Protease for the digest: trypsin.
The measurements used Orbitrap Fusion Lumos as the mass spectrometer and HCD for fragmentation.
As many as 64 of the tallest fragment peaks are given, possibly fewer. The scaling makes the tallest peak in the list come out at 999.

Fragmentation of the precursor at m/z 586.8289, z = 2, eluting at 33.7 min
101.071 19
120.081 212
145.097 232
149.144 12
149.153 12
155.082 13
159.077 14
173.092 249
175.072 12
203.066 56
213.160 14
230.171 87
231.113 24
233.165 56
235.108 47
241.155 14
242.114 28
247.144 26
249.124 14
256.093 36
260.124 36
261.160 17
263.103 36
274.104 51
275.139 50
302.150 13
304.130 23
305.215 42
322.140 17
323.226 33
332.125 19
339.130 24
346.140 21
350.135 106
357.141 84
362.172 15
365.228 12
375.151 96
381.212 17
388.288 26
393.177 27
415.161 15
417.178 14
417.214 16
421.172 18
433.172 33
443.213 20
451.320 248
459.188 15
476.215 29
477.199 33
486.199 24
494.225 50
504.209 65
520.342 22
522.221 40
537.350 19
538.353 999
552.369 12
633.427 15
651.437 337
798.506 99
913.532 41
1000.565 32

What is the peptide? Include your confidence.
TASDFISK[TMTpro], confident

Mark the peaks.
* 538.353 = y2
* 651.437 = y3
* 173.092 = b2
* 451.320 = y1
* 145.097 = a2
* 120.081 = imm(F)
* 350.135 = int SDF
* 798.506 = y4
* 375.151 = b4
* 357.141 = b4-H2O
* 504.209 = b5-H2O
* 233.165 = int FI-CO
* 203.066 = int SD
* 274.104 = int ASD
* 494.225 = a5
* 235.108 = int DF-CO
* 305.215 = whole tag
* 913.532 = y5
* 522.221 = b5
* 256.093 = int ASD-H2O
* 263.103 = int DF
* 260.124 = b3
* 1000.565 = y6
* 242.114 = b3-H2O
* 520.342 = y2-H2O
* 332.125 = int SDF-H2O
* 421.172 = int ASDF
* 261.160 = int FI
* 633.427 = y3-H2O
* 159.077 = int AS
* 155.082 = b2-H2O
* 175.072 = int SD-CO

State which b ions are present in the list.
b2, b3, b4 and b5.